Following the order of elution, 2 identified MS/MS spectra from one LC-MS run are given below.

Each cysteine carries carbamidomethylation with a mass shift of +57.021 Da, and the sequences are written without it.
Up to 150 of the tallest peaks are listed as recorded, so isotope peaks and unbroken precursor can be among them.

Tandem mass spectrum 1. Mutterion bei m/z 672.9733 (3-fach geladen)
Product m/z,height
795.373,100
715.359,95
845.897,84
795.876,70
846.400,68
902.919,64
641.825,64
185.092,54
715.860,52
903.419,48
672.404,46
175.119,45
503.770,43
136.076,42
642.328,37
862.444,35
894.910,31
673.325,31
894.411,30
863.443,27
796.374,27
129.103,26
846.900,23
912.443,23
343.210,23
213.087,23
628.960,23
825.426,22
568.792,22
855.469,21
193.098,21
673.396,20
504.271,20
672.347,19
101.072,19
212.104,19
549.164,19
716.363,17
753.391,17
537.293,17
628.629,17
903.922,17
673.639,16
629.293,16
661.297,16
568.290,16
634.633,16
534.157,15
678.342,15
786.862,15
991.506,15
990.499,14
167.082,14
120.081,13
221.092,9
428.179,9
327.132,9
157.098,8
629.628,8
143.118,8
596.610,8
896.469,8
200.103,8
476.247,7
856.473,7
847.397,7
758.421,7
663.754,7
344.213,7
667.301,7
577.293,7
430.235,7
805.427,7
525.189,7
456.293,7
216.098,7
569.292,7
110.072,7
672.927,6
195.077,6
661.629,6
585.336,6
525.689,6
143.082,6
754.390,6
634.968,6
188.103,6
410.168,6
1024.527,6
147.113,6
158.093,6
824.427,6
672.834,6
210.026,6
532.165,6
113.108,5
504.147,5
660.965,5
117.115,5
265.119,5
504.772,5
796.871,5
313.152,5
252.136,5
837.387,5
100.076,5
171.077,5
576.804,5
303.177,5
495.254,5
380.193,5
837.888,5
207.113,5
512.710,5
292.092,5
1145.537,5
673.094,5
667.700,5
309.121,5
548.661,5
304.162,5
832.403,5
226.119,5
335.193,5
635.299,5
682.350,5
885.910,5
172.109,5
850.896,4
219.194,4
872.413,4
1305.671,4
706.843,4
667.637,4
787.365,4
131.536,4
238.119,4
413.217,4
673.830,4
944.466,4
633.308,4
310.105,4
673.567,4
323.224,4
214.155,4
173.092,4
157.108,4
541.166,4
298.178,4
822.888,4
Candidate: DPNTCFFEGQQRPHGAR (99%)
Monoisotopic mass: 2015.9020 Da
Precursor error: -2.0 ppm
Protein: Chordin (CHRD, Q9H2X0)
Position in protein: 701-717
Organism: Homo sapiens
Peak assignments: 101.072 (imm(Q)), 110.072 (imm(H)), 120.081 (imm(F)), 157.108 (y1-H2O), 158.093 (y1-NH3), 175.119 (y1), 185.092 (a2), 188.103 (internal NT-CO), 195.077 (b2-H2O), 212.104 (internal PN), 213.087 (b2), 216.098 (internal NT), 303.177 (y3), 309.121 (b3-H2O), 310.105 (b3-NH3), 313.152 (internal PNT), 327.132 (b3), 410.168 (b4-H2O), 428.179 (b4), 495.254 (y9-NH3++), 503.770 (y9++), 504.271 (y9++ iso1), 504.772 (y9++ iso2), 537.293 (y5), 568.290 (y10++), 568.792 (y10++ iso1), 569.292 (y10++ iso2), 633.308 (y11-NH3++), 634.633 (y16+++), 634.968 (y16+++ iso1), 635.299 (y16+++ iso2), 641.825 (y11++), 642.328 (y11++ iso1), 667.301 (parent-NH3+++), 667.637 (parent-NH3+++ iso1), 706.843 (y12-NH3++), 715.359 (y12++), 715.860 (y12++ iso1), 716.363 (y12++ iso2), 786.862 (y13-NH3++), 787.365 (y13-NH3++ iso1), 795.373 (y13++), 795.876 (y13++ iso1), 796.374 (y13++ iso2), 796.871 (y13++ iso3), 837.387 (y14-NH3++), 837.888 (y14-NH3++ iso1), 845.897 (y14++), 846.400 (y14++ iso1), 846.900 (y14++ iso2), 847.397 (y14++ iso3), 894.411 (y15-NH3++), 894.910 (y15-NH3++ iso1), 902.919 (y15++), 903.419 (y15++ iso1), 903.922 (y15++ iso2)

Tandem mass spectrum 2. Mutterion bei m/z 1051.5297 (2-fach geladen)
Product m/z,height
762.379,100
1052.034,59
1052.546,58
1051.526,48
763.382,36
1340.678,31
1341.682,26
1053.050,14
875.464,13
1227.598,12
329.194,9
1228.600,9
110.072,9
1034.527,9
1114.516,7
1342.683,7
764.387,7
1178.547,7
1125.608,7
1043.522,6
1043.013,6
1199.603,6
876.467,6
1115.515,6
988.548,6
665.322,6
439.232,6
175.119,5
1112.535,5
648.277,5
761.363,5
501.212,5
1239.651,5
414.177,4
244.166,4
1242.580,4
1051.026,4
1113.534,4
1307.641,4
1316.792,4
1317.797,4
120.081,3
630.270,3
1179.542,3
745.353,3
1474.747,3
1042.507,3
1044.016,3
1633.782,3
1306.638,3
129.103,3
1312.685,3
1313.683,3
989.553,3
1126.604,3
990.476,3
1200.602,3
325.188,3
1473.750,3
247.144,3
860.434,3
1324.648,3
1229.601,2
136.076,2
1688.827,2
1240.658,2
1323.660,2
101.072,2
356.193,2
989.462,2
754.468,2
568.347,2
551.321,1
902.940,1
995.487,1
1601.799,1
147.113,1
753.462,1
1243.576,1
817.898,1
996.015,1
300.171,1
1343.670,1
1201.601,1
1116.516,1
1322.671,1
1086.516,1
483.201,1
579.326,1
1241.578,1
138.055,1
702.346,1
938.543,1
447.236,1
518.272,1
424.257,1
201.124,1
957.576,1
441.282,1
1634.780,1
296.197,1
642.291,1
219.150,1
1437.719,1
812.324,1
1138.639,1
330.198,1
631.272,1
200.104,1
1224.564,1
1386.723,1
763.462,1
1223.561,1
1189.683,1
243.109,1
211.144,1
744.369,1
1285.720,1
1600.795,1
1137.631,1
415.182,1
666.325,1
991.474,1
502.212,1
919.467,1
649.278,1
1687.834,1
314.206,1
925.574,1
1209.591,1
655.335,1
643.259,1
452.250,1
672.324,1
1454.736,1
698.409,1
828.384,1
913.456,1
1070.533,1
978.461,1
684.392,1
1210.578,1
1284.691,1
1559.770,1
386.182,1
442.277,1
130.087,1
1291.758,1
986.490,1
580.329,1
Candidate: LGQGLCSFNHLLPPEYTR (99%)
Monoisotopic mass: 2101.0415 Da
Precursor error: +1.6 ppm
Protein: Uncharacterized aarF domain-containing protein kinase 5 (ADCK5, Q3MIX3)
Position in protein: 148-165
Organism: Homo sapiens
Peak assignments: 101.072 (imm(Q)), 110.072 (imm(H)), 120.081 (imm(F)), 136.076 (imm(Y)), 175.119 (y1), 211.144 (internal LP), 243.109 (internal GQG), 356.193 (b4), 439.232 (y3), 452.250 (b5-NH3), 665.322 (y5), 666.325 (y5 iso1), 744.369 (y6-H2O), 745.353 (y6-NH3), 762.379 (y6), 763.382 (y6 iso1), 764.387 (y6 iso2), 875.464 (y7), 876.467 (y7 iso1), 988.548 (y8), 989.553 (y8 iso1), 1043.013 (parent-NH3++), 1043.522 (parent-NH3++ iso1), 1044.016 (parent-NH3++ iso2), 1051.526 (parent++), 1052.034 (parent++ iso1), 1086.516 (a10), 1114.516 (b10), 1115.515 (b10 iso1), 1116.516 (b10 iso2), 1125.608 (y9), 1126.604 (y9 iso1), 1199.603 (a11), 1200.602 (a11 iso1), 1201.601 (a11 iso2), 1209.591 (b11-H2O), 1210.578 (b11-NH3), 1227.598 (b11), 1228.600 (b11 iso1), 1229.601 (b11 iso2), 1239.651 (y10), 1240.658 (y10 iso1), 1312.685 (a12), 1313.683 (a12 iso1), 1322.671 (b12-H2O), 1323.660 (b12-NH3), 1340.678 (b12), 1341.682 (b12 iso1), 1342.683 (b12 iso2), 1386.723 (y11), 1473.750 (y12), 1474.747 (y12 iso1), 1633.782 (y13), 1634.780 (y13 iso1)

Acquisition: Material from Homo sapiens was analysed. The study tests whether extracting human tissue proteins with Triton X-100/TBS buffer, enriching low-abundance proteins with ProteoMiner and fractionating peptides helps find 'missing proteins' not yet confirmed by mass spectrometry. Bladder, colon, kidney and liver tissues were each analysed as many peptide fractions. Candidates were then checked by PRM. Sample details: material: kidney tissue; method: LC-MS/MS, Q Exactive HF. The peptides come from proteins digested with trypsin. The peptide ions were fragmented by HCD.